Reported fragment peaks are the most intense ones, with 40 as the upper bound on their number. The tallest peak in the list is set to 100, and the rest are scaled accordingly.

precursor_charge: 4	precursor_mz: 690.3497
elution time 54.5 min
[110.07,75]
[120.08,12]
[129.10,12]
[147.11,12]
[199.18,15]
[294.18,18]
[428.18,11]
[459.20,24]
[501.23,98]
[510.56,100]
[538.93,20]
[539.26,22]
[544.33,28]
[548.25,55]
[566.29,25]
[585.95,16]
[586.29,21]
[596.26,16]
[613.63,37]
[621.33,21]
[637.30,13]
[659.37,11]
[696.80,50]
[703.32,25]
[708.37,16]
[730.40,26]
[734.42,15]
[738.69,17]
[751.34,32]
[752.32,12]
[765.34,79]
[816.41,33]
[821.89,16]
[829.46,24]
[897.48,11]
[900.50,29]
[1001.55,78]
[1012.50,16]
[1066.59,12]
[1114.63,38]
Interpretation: [Acetyl]-RFDHMQQHSGQHLITAVADHLFK
Confidence: 0.90
Calculated mass: 2757.3558 Da; Error: +5.0 ppm; Bond coverage: 8 of 22; Protein: Alanyl-tRNA editing protein Aarsd1 (AARSD1, Q9BTE6); Protein positions: 102-124; Organism: Homo sapiens; Neutral mass: 2757.370 Da
Fragment annotation: [(147.11, "y1"), (294.18, "y2"), (544.33, "y4"), (730.40, "y6"), (829.46, "y7"), (900.50, "y8"), (1001.55, "y9"), (1114.63, "y10"), (129.10, "y1-H2O"), (596.26, "b9-H2O++"), (110.07, "imm(H)"), (120.08, "imm(F)")]

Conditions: The analysed material came from Homo sapiens. enzyme=trypsin. Dissociation method: HCD.